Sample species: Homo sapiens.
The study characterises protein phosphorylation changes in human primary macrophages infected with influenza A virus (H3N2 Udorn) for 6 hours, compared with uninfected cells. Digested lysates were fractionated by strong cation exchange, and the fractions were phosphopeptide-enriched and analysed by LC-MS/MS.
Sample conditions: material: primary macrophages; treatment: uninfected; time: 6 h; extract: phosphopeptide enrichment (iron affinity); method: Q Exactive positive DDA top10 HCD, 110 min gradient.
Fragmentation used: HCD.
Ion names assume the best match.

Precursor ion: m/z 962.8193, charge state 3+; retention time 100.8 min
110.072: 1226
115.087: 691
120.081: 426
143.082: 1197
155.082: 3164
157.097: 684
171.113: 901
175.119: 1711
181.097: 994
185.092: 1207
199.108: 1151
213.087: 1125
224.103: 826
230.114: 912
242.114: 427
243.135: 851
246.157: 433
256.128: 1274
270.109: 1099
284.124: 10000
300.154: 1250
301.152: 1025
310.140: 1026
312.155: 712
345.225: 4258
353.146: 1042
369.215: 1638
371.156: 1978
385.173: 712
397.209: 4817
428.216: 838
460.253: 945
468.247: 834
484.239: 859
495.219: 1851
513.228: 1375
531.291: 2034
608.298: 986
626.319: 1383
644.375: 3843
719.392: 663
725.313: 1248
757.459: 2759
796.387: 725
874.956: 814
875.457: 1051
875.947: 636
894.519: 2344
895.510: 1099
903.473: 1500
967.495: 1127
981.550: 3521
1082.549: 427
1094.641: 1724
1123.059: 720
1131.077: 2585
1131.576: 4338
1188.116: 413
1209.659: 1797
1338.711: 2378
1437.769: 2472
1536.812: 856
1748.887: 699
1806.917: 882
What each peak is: 284.12 = internal PGE | 397.21 = internal PGEL | 1131.58 = y22^2 M+1 | 345.23 = y3 | 644.38 = y6 | 981.55 = y9 | 155.08 = internal PG | 757.46 = y7 | 1131.08 = y22^2 | 1437.77 = y13 | 1338.71 = y12 | 894.52 = y8 | 531.29 = y5 | 371.16 = internal SPGE | 495.22 = b6-H2O | 1209.66 = y11 | 1094.64 = y10 | 175.12 = y1 | 903.47 = y17^2 | 626.32 = b7 | 513.23 = b6 | 256.13 = internal ASP | 300.15 = internal GEL | 110.07 = imm H | 185.09 = internal SP | 143.08 = b2 | 199.11 = internal PT | 967.50 = y19^2 | 213.09 = internal PD | 270.11 = internal GPD | 875.46 = y16^2 M+1 | 181.10 = internal PT-H2O | 608.30 = b7-H2O | 460.25 = y4 | 230.11 = b3 | 171.11 = internal VA | 243.14 = internal EL | 224.10 = internal SPG-H2O | 874.96 = y16^2 | 385.17 = internal PTEG | 312.16 = internal PDV | 115.09 = a2 | 157.10 = internal SP-CO | 719.39 = y13^2 | 246.16 = y2 | 242.11 = internal SPG | 1082.55 = y21^2
Proposed peptide: AASPGELPTEGAGPDVVEDISHLLADVAR, 99%
Modified residues: none; Elemental formula: C124H200N34O45; Calculated mass: 2885.4407 Da; Mass error: -1.6 ppm; Intensity explained: 85%; Bond coverage: 21 of 28; Observed mass: 2885.436 Da; Residues the ladder does not order: P4-E6, T9-E10, G11-A12, P14-V16